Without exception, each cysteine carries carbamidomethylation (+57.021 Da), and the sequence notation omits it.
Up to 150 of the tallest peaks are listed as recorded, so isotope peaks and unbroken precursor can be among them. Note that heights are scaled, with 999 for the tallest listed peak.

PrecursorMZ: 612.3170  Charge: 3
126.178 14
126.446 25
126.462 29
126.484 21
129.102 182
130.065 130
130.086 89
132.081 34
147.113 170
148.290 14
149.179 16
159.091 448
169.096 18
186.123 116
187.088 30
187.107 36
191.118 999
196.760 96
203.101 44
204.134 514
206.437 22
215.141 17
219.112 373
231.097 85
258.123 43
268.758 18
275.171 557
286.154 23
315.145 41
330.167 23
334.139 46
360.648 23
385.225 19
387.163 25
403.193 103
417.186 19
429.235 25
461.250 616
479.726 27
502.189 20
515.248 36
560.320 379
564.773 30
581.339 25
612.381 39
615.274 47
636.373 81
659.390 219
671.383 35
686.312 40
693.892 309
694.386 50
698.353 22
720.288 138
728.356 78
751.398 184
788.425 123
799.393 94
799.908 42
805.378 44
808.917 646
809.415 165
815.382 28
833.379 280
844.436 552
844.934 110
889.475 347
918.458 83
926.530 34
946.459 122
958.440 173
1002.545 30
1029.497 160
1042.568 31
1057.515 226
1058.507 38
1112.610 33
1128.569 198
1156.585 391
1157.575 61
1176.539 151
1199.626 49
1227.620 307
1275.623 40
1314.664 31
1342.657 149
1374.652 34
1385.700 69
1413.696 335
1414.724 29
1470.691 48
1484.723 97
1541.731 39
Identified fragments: 147.113 is y1; 204.134 is y2; 275.171 is y3; 461.250 is y4; 560.320 is y5; 659.390 is y6; 788.425 is y7; 889.475 is y8; 1002.545 is y9; 636.373 is y11^2; 693.892 is y12^2; 751.398 is y13^2; 808.917 is y14^2; 844.436 is y15^2; 219.112 is b2; 334.139 is b3; 720.288 is b6; 360.648 is b6^2; 833.379 is b7; 417.186 is b7^2; 946.459 is b8; 1176.539 is b10; 1275.623 is b11; 129.102 is y1-H2O; 130.086 is y1-NH3; 186.123 is y2-H2O; 187.107 is y2-NH3; 799.908 is y14-H2O^2; 1029.497 is b9-H2O; 515.248 is b9-H2O^2; 191.118 is a2; 805.378 is a7; 203.101 is int TE-CO; 231.097 is int TE; 258.123 is int WA; 286.154 is int VW; 315.145 is int WAG; 330.167 is int TEV; 385.225 is int VVW; 387.163 is int DDR; 429.235 is int TEVV; 502.189 is int DDDR; 159.091 is immonium W; 809.415 is y14^2 M+1; 844.934 is y15^2 M+1
Assignment: FADDDRLITEVVWAGK
Confidence in the match: confident, 99%
Elemental formula: C83H127N21O26 | Monoisotopic mass: 1833.9261 Da | Precursor mass error: +1.7 ppm | Matched intensity: 71% | Backbone bonds with an ion: 15 of 15 | Protein: Probable dipeptidyl-aminopeptidase B (SMACR_05958, A0A8S8ZUQ2) | Location: 431-446 | Measured neutral mass: 1833.929 Da

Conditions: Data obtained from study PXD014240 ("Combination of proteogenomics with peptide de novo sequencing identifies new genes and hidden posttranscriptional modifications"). This one is from Sordaria macrospora. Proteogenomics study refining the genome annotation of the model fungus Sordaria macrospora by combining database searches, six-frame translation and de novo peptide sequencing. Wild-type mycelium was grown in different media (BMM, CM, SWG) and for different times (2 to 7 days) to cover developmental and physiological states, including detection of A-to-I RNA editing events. The proteins had been digested by trypsin.